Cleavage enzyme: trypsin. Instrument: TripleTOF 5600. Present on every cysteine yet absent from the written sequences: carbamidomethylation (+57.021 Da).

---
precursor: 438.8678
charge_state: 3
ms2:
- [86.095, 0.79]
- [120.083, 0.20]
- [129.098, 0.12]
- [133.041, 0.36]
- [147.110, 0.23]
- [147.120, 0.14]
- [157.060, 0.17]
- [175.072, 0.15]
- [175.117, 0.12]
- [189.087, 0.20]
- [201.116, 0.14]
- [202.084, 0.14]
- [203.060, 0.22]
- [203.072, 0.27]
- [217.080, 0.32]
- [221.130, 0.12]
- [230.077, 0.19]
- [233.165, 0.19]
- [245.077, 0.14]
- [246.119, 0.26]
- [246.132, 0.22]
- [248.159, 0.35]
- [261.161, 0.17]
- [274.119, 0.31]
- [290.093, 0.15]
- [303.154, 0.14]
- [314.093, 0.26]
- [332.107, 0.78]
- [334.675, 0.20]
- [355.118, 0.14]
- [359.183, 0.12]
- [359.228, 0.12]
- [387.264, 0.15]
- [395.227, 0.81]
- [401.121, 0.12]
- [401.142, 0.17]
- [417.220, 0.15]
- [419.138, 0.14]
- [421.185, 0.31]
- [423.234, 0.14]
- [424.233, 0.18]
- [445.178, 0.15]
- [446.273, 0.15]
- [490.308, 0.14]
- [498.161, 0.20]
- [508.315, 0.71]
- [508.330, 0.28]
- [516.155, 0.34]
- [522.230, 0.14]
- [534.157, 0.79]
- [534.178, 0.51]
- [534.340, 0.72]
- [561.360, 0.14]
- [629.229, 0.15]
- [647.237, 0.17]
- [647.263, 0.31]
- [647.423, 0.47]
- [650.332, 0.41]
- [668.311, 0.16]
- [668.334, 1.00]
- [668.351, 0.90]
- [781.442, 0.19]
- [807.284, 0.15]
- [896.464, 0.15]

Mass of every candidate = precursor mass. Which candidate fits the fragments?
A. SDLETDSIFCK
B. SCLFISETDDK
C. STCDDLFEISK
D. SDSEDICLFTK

D
In terms of matched b and y ions, the counts are 1 for A, 2 for B, 2 for C and 13 for D.

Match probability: 99%
Annotation: 147.110 -> y1+, 248.159 -> y2+, 395.227 -> y3+, 508.315 -> y4+, 668.351 -> y5+, 334.675 -> y5++, 781.442 -> y6+, 896.464 -> y7+, 290.093 -> b3+, 419.138 -> b4+, 534.178 -> b5+, 647.263 -> b6+, 807.284 -> b7+, 490.308 -> y4-H2O+, 650.332 -> y5-H2O+, 516.155 -> b5-H2O+, 629.229 -> b6-H2O+, 175.072 -> a2+, 332.107 -> int. DSE, 86.095 -> immonium L/I, 120.083 -> immonium F